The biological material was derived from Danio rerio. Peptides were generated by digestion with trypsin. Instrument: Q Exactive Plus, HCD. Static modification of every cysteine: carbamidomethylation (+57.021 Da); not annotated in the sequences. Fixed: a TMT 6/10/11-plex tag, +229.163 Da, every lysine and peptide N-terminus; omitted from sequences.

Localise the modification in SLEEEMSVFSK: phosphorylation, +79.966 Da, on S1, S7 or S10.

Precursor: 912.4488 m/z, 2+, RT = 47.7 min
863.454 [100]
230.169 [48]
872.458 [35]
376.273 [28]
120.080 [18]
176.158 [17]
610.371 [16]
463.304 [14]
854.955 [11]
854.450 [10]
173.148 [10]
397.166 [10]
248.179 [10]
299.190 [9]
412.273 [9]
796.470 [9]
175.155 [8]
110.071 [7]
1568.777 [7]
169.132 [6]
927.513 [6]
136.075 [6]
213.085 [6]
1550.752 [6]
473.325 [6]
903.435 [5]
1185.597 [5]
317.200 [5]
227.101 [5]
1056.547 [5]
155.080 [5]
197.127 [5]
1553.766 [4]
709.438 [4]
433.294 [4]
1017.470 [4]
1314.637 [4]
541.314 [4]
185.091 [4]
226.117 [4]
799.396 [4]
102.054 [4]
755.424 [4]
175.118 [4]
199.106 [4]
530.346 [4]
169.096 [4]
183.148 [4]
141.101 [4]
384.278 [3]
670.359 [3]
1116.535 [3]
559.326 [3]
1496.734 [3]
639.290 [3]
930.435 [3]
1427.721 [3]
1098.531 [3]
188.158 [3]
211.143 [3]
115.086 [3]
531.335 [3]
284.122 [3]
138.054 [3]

It is on S1, making the peptide S(+79.97)LEEEMSVFSK. What is seen for b1 at 397.166, y5 at 796.470 and y6 at 927.513 fits S1 and does not fit S7. Supporting ion data: b1 at 397.166, y2 at 463.304 and y3 at 610.371. Fit: S1, not S10.

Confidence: 99%
Matched peaks: precursor-H3PO4 2+ (863.45); cleaved tag (230.17); y1 (376.27); imm F (120.08); y3 (610.37); y2 (463.30); b1 (397.17); b2-H3PO4 (412.27); y5 (796.47); y6 (927.51); precursor-H2O 2+ (903.44); y8 (1185.60); y7 (1056.55); y4 (709.44); b7-H3PO4 (1017.47); y9 (1314.64); b3-H3PO4 (541.31); b5-H3PO4 (799.40); imm E (102.05); b4-H3PO4 (670.36); b8-H3PO4 (1116.54); b3 (639.29); b6-H3PO4 (930.44); y10 (1427.72)